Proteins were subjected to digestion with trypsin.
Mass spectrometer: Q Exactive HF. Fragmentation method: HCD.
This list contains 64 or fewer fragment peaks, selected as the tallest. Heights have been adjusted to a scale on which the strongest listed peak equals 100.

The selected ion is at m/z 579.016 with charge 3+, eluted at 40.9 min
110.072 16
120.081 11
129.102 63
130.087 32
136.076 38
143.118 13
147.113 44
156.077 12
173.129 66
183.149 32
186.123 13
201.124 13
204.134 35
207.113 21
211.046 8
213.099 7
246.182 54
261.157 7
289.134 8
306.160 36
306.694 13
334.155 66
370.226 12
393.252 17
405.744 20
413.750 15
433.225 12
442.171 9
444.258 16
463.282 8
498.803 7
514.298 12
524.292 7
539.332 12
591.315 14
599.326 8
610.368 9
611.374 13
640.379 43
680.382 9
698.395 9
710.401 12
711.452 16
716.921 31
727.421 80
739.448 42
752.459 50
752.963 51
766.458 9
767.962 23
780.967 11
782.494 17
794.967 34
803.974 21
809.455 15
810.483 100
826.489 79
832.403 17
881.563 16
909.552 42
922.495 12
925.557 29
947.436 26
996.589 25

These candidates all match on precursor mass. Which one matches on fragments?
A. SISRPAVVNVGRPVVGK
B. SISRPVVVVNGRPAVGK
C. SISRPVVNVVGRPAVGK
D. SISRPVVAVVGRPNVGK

D, SISRPVVAVVGRPNVGK. b and y ions matched in the spectrum: 12 for A, 13 for B, 13 for C and 23 for D.

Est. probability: 99%
Fragment assignments:
129.102	y1-H2O
130.087	y1-NH3
147.113	y1
173.129	a2
186.123	y2-H2O
201.124	b2
204.134	y2
370.226	b7^2
405.744	b8^2
413.750	y8^2
444.258	b4
463.282	y9^2
498.803	y10^2
514.298	y5
611.374	b12^2
640.379	b6
710.401	y7-NH3
711.452	a7
716.921	b14^2
727.421	y7
739.448	b7
766.458	b15^2
767.962	y15^2
782.494	a8
794.967	b16^2
809.455	y8-NH3
810.483	b8
826.489	y8
909.552	b9
925.557	y9
996.589	y10